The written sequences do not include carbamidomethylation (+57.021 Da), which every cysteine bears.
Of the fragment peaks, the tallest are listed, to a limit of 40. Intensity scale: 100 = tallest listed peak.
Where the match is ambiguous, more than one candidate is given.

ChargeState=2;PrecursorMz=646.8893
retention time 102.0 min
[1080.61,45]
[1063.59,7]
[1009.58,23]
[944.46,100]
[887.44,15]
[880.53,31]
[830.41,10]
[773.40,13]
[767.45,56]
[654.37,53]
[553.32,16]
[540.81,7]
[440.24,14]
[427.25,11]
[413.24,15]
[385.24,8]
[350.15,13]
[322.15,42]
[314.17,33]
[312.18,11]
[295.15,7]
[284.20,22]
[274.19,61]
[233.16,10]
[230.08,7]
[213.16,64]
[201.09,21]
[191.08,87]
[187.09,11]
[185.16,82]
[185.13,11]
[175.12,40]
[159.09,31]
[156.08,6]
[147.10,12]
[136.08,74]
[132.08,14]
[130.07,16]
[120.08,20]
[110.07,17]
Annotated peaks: 175.12 = y1, 312.18 = y2, 440.24 = y3, 553.32 = y4, 654.37 = y5, 767.45 = y6, 880.53 = y7, 1009.58 = y8, 1080.61 = y9, 540.81 = y9^2+, 213.16 = b2, 284.20 = b3, 413.24 = b4, 295.15 = y2-17, 1063.59 = y9-17, 185.16 = a2, 385.24 = a4, 185.13 = internal LA, 201.09 = internal AE, 314.17 = internal LAE, 427.25 = internal LAEL, 110.07 = imm H
Candidate: VLAELLTLQHR - 99%
Modifications: none
Formula: C58H101N17O16
Calculated monoisotopic mass: 1291.7612 Da
Error: +2.2 ppm
Matched intensity: 52%
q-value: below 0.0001
Neutral mass: 1291.764 Da

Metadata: In terms of species, the sample is from Chlamydomonas reinhardtii. Experimental condition: strain: 21gr (CC-1690, mt+); genotype: wild type; material: cilia. Cleavage enzyme: trypsin. Acquired on Q Exactive HF with HCD.